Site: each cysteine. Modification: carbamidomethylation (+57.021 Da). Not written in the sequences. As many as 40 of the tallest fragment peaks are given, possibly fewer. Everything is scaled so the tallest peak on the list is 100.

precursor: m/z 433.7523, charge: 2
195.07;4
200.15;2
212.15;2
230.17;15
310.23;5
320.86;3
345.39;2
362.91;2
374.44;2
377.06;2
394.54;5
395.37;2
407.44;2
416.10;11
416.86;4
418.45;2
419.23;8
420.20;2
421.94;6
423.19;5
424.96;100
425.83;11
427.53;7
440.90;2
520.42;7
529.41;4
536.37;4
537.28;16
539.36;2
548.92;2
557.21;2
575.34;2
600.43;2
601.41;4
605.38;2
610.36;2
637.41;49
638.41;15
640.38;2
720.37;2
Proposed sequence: TQTLIYK, 0.99
Modified residues: none | Molecular formula: C40H67N9O12 | Calculated monoisotopic mass: 865.4909 Da | Precursor error: -1.0 ppm | Bond coverage: 5 of 6 | Species: Magallana gigas
Assigned peaks:
212.15: b2-H2O
230.17: b2
310.23: y2
423.19: y3
424.96: precursor-H2O(2+)
536.37: y4
539.36: b5-H2O
557.21: b5
637.41: y5
638.41: y5+i
720.37: b6

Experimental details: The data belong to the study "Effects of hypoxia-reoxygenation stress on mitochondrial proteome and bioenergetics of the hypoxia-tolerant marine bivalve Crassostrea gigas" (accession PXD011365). Sample origin: Magallana gigas. The sample: material: gill mitochondria; extract: phosphoprotein-enriched mitochondrial proteins. Proteolysis: trypsin. Low-resolution MS/MS; allow 0.5 m/z on fragment masses.